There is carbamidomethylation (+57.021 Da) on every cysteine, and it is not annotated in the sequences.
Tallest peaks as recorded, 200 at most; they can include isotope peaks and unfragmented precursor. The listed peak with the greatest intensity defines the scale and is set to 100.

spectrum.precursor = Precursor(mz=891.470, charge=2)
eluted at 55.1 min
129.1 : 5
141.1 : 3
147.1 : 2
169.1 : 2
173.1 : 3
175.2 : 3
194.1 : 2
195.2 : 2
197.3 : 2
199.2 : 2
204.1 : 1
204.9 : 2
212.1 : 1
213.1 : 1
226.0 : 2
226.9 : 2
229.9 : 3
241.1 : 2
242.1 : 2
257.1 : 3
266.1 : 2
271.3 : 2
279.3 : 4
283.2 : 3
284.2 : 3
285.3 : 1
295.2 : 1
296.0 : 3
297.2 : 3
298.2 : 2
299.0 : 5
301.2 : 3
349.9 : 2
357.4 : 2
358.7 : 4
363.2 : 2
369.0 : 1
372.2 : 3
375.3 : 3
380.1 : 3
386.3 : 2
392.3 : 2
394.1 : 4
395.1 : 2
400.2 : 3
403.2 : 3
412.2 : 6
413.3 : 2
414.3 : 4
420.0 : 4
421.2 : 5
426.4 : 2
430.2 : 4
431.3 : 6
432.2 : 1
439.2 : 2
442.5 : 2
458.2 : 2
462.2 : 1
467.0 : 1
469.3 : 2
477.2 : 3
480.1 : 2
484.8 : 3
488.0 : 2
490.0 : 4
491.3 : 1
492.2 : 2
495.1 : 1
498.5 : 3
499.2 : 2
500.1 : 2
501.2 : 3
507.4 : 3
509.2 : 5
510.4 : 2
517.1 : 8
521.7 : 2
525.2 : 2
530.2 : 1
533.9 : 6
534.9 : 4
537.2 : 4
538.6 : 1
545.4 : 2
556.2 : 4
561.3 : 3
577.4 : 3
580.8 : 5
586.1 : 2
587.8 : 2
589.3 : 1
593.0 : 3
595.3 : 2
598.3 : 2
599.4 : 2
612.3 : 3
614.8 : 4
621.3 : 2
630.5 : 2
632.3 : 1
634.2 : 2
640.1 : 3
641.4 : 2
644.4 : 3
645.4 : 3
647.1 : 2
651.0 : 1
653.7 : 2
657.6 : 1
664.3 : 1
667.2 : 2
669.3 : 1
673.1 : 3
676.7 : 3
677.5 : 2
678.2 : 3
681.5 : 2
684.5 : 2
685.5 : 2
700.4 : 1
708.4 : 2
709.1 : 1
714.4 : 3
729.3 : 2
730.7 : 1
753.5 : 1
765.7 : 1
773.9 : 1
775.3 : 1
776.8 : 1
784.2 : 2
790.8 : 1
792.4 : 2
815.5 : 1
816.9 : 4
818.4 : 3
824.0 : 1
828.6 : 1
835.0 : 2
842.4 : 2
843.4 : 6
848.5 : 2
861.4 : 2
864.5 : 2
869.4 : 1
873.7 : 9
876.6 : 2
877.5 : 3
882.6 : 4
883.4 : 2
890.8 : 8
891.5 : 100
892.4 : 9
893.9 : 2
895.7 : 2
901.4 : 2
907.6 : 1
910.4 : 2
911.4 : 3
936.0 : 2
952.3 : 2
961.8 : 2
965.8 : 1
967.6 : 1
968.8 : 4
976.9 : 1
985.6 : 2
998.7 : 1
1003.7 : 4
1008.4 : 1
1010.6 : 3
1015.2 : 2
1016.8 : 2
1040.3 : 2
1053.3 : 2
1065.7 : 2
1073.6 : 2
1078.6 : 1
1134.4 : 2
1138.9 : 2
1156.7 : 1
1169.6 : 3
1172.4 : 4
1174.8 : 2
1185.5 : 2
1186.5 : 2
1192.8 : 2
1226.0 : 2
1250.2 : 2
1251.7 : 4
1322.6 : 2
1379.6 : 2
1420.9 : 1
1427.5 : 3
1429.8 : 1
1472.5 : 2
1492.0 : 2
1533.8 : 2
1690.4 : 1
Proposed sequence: SSLDQIKDGTFIGTATK, probability 0.90
Modified residues: none | Chemical formula: C77H128N20O28 | Calculated mass: 1780.9207 Da | Intensity explained: 5% | Backbone bonds with an ion: 6 of 16 | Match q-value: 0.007 | Precursor neutral mass: 1780.925 Da
Identified fragments:
  477.2 y5
  1010.6 y10
  1251.7 y12
  1379.6 y13
  175.2 b2
  403.2 b4
  644.4 b6
  129.1 y1-H2O
  869.4 b8-H2O
  882.6 p-H2O++

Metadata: Material from Methylorubrum extorquens PA1 was analysed. Sample conditions: strain: PA1; material: bacterial cells; setting: in planta (Arabidopsis thaliana phyllosphere). The protease here was trypsin. The measurements used Orbitrap Fusion as the mass spectrometer and HCD for fragmentation. Low-resolution MS/MS; allow 0.5 m/z on fragment masses.